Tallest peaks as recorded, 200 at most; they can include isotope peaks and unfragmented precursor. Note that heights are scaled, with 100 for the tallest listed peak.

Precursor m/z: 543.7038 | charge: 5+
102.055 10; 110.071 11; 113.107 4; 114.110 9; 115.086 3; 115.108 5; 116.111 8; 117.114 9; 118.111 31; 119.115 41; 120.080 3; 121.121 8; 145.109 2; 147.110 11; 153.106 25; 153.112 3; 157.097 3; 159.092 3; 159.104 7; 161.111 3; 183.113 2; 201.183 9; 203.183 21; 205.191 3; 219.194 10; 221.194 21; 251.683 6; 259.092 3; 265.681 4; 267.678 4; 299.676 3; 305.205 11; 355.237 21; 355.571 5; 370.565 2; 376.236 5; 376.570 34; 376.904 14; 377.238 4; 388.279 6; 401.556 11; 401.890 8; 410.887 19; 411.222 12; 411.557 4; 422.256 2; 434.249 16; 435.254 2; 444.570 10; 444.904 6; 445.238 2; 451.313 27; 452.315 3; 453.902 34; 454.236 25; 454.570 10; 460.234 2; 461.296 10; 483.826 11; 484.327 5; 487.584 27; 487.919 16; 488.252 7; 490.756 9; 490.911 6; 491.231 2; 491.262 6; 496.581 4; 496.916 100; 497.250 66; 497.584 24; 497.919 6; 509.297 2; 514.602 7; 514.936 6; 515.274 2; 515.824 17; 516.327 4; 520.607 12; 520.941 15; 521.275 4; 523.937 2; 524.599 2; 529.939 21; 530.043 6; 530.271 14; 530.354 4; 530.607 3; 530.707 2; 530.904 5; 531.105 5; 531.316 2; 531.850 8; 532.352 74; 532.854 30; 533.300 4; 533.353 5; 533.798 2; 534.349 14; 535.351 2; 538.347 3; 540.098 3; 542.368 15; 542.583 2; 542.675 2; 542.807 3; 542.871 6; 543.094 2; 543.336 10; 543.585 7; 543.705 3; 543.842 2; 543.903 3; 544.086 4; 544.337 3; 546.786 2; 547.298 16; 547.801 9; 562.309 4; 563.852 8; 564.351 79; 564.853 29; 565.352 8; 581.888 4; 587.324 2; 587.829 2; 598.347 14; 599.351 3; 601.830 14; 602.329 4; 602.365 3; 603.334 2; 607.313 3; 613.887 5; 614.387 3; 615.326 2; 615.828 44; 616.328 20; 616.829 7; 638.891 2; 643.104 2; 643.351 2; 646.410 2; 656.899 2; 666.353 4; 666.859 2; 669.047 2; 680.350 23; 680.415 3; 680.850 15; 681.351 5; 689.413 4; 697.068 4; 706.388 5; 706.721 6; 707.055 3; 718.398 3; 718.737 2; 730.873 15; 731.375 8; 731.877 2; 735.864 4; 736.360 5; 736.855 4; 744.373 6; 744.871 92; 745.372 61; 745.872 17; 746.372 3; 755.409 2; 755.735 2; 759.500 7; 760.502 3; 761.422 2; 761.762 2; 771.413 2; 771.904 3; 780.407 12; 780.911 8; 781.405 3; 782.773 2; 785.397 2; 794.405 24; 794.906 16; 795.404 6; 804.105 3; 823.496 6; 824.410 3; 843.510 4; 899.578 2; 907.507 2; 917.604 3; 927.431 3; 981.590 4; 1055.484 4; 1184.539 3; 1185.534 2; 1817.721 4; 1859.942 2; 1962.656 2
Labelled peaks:
- 496.916: b9+++
- 744.871: b9++
- 564.351: y4++
- 532.352: y4-CH4SO++
- 497.250: b9+++ isotope
- 745.372: b9++ isotope
- 615.828: b7++
- 119.115: reporter
- 453.902: b8+++
- 376.570: y4+++
- 118.111: reporter
- 532.854: y4-CH4SO++ isotope
- 564.853: y4++ isotope
- 451.313: y1
- 454.236: b8+++ isotope
- 794.405: b10++
- 497.584: b9+++ 2nd isotope
- 680.350: b8++
- 529.939: b10+++
- 616.328: b7++ isotope
- 410.887: b7+++
- 745.872: b9++ 2nd isotope
- 515.824: y3++
- 434.249: b1
- 547.298: b6++
- 794.906: b10++ isotope
- 680.850: b8++ isotope
- 376.904: y4+++ isotope
- 598.347: y2
- 534.349: y2-CH4SO
- 530.271: b10+++ isotope
- 411.222: b7+++ isotope
- 110.071: imm. H
- 483.826: y3-CH4SO++
- 102.055: imm. E
- 454.570: b8+++ 2nd isotope
- 490.756: b5++
- 114.110: reporter
- 547.801: b6++ isotope
- 117.114: reporter
- 565.352: y4++ 2nd isotope
- 116.111: reporter
- 121.121: reporter
- 616.829: b7++ 2nd isotope
- 795.404: b10++ 2nd isotope
- 491.262: b5++ isotope
- 497.919: b9+++ 3rd isotope
- 706.721: b12+++ isotope
- 736.360: b9-NH3++
- 706.388: b12+++
- 533.353: y4-CH4SO++ 2nd isotope
- 484.327: y3-CH4SO++ isotope
- 613.887: y5++
- 530.904: precursor-CH4SO^5
- 681.351: b8++ 2nd isotope
- 531.105: precursor-CH4SO^5 isotope
- 115.108: reporter
- 530.354: int(PK(itraq8))
- 516.327: y3++ isotope
- 113.107: reporter
- 411.557: b7+++ 2nd isotope
- 736.855: b9-NH3++ isotope
- 562.309: b2
- 581.888: y5-CH4SO++
- 735.864: b9-H2O++
- 377.238: y4+++ 2nd isotope
- 267.678: y2-CH4SO++
- 530.607: b10+++ 2nd isotope
- 824.410: b4
- 718.398: y12+++
- 599.351: y2 isotope
- 259.092: int(EE)
- 607.313: b7-NH3++
- 543.705: precursor^5
- 614.387: y5++ isotope
- 746.372: b9++ 3rd isotope
- 299.676: y2++
- 543.903: precursor^5 isotope
- 540.098: precursor-H2O^5
- 707.055: b12+++ 2nd isotope
- 452.315: y1 isotope
- 718.737: y12+++ isotope
- 785.397: b10-H2O++
- 755.735: b13+++ isotope
- 435.254: b1 isotope
- 535.351: y2-CH4SO isotope
- 755.409: b13+++
Peptide call: (itraq8)-EQFDRLHEEVPK(itraq8)M(ox)K(itraq8) - 0.99
PTMs: an iTRAQ 8-plex tag on the N-terminus, an iTRAQ 8-plex tag on K12, oxidation on M13 and an iTRAQ 8-plex tag on K14; Elemental formula: C99[13C]21H196N31[15N]3O34S; Calculated monoisotopic mass: 2713.4989 Da; Precursor mass error: -6.0 ppm; Intensity explained: 68%; Backbone bonds with an ion: 12 of 13; Observed mass: 2713.483 Da; Order taken from the database: F3-D4

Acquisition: Source organism: Phaeodactylum tricornutum. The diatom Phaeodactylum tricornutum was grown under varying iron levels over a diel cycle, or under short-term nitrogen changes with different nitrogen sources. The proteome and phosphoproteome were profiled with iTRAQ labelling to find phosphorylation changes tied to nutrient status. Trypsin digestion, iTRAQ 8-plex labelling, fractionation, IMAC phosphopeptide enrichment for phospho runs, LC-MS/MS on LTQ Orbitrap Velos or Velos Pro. Sample details: material: cells; fraction: fraction 2. Note that the instrument was LTQ Orbitrap Velos.